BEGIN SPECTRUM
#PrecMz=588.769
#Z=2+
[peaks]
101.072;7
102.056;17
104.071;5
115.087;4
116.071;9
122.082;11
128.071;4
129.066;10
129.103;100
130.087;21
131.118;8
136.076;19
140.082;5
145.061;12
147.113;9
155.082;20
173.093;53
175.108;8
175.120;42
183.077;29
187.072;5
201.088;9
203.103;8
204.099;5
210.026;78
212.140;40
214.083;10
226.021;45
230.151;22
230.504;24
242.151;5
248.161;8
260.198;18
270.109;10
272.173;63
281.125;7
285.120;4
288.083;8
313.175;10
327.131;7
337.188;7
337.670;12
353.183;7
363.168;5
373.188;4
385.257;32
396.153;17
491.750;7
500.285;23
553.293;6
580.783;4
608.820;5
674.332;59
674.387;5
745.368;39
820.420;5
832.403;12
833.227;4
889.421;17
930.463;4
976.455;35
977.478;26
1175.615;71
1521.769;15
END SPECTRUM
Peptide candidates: {"EASGSAC(pam)DLPR": "very likely"}
Elemental formula: C46H77N15O19S | Monoisotopic mass: 1175.5241 Da | Intensity explained: 39% | Bond coverage: 9 of 10 | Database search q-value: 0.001 | Protein match: 2-aminoethanethiol dioxygenase (Ado, Q6PDY2) | Species: Mus musculus | Observed mass: 1175.523 Da
Fragment ions: a1 = 102.056, a2 = 173.093, y1 = 175.120, b2-H2O = 183.077, b2 = 201.088, b3-H2O = 270.109, y2 = 272.173, b4-H2O = 327.131, y5(2+) = 337.670, y6(2+) = 373.188, y3 = 385.257, y4 = 500.285, y5 = 674.332, y6 = 745.368, y7 = 832.403, y8 = 889.421, y9 = 976.455

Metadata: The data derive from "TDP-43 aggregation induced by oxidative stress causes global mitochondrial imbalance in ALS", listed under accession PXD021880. The sample was sourced from Mus musculus. Protease used: trypsin. Instrument | Q Exactive HF. The peak lists were processed by MaxQuant, which moves fragments of known charge to their 1+ m/z.